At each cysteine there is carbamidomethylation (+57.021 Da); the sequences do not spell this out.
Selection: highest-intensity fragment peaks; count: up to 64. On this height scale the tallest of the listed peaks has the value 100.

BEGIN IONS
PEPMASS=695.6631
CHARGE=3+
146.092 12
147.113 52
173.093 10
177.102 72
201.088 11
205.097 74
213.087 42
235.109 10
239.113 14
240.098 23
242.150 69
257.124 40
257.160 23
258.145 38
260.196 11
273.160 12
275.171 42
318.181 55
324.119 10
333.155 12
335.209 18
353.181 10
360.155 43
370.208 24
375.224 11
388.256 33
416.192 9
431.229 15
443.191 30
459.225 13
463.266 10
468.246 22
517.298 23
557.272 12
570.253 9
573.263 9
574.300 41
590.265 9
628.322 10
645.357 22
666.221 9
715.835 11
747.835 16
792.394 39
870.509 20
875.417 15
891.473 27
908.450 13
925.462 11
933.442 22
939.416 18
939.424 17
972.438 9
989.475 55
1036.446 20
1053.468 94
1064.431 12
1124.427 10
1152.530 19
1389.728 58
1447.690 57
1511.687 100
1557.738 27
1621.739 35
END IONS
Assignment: GFLQQPDFVNM[Oxidation]M[Oxidation]QEIQK, 0.99
Modifications: oxidation on M11 and oxidation on M12
Chemical formula: C91H141N23O29S2
Matched intensity: 70%
Bond coverage: 12 of 16
Precursor neutral mass: 2083.967 Da
Explained peaks:
y1 147.11
y2 275.17
y3 388.26
y4 517.30
y5 645.36
y6 792.39
y7 939.42
y8 1053.47
y9 1152.53
y12 1511.69
b2 205.10
b3 318.18
b5 574.30
b8 933.44
y2-H2O 257.16
y2-NH3 258.15
y8-CH4SO 989.48
y8-NH3 1036.45
y12-CH4SO 1447.69
y12-NH3^2 747.84
y13-H2O 1621.74
b5-NH3 557.27
a2 177.10
PD internal 213.09
LQ internal 242.15
QQ internal 257.12
PDF internal 360.16
LQQ internal 370.21
PDFV internal 459.23
PDFVN internal 573.26

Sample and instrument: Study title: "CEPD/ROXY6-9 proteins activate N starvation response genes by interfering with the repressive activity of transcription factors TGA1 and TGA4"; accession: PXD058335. The sample material stems from Arabidopsis thaliana. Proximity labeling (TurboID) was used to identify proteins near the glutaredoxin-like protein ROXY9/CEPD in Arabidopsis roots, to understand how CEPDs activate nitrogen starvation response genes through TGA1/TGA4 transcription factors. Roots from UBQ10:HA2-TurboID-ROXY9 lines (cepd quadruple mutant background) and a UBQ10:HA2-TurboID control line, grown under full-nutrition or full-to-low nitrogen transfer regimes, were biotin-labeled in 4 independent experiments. Sample conditions: strain: Col-0; material: root; treatment: biotin 150 µM, 1 h; extract: streptavidin pull-down of biotinylated proteins. enzyme=trypsin. Mass spectrometer: Q Exactive HF. Fragment m/z values are singly charged equivalents where a charge could be assigned, and as recorded otherwise.